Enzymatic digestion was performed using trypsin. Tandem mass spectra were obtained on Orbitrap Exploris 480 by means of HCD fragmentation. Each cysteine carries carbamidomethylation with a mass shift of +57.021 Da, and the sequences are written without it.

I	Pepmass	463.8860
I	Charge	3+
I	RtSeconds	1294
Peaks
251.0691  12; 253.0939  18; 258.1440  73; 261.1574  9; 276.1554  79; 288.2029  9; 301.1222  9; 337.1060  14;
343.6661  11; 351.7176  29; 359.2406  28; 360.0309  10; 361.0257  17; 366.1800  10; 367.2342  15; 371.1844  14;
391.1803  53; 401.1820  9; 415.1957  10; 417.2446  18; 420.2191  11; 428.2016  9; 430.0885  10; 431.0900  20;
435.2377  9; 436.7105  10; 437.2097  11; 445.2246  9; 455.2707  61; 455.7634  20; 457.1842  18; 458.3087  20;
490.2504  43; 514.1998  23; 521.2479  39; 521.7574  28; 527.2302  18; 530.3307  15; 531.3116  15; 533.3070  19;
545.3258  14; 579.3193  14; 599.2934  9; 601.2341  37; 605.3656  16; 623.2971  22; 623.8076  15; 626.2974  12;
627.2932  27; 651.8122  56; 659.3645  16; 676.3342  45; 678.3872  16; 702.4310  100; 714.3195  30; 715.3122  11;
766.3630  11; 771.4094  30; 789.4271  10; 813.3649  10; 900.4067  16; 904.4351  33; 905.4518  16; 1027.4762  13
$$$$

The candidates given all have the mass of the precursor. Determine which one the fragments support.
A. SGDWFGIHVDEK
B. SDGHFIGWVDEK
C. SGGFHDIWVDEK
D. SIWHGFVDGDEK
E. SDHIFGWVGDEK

The peptide is SGGFHDIWVDEK (C).

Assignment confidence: near certain, 99%
Assignments:
int. HD: 253.0939
y(2)-18: 258.1440
y(2): 276.1554
b(6)^2: 301.1222
int. HDI: 366.1800
y(3): 391.1803
int. WVD: 401.1820
int. DIW: 415.1957
int. GFHD: 457.1842
y(4): 490.2504
y(8)^2: 521.2479
b(6): 601.2341
y(10)^2: 623.2971
y(11)^2: 651.8122
y(5): 676.3342
b(7): 714.3195
y(6)-18: 771.4094
y(6): 789.4271
b(8): 900.4067
y(7): 904.4351